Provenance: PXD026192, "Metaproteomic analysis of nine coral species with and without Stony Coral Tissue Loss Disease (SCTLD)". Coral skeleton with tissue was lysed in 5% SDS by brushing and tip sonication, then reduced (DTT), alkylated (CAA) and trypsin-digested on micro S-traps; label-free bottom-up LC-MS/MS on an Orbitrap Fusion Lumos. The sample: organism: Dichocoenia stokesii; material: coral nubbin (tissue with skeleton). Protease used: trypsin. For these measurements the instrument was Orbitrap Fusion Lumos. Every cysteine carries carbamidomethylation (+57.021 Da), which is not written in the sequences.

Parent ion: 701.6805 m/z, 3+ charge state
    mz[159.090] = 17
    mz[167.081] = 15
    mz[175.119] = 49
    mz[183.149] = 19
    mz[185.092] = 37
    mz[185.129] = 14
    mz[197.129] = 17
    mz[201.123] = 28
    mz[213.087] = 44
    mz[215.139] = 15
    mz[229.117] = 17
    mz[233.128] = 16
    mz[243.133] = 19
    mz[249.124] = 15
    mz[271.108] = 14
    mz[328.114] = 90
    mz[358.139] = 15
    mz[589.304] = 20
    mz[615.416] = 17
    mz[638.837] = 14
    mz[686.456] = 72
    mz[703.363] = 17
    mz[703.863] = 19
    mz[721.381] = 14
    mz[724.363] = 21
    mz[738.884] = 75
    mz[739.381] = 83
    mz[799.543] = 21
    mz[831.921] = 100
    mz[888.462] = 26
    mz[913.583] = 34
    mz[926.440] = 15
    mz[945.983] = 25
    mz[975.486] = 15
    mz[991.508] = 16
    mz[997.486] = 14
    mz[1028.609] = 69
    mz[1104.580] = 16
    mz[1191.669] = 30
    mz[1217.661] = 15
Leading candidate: DPDLWAEVLQESNQFRR
Probability correct: 99%
Modifications: none | Chemical formula: C92H139N27O30 | Calculated mass: 2102.0181 Da | Explained intensity: 56% | Backbone bonds with an ion: 8 of 16 | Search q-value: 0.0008
Explained peaks: y13 2+ (831.92); b3 (328.11); y12 2+ iso1 (739.38); y12 2+ (738.88); y1 (175.12); b2 (213.09); a2 (185.09); internal DL-CO (201.12); y14 2+ (888.46); y15 2+ (945.98); y9 2+ (589.30); y11 2+ iso1 (703.86); Imm-W (159.09); y11 2+ (703.36); internal DL (229.12); y10 2+ (638.84)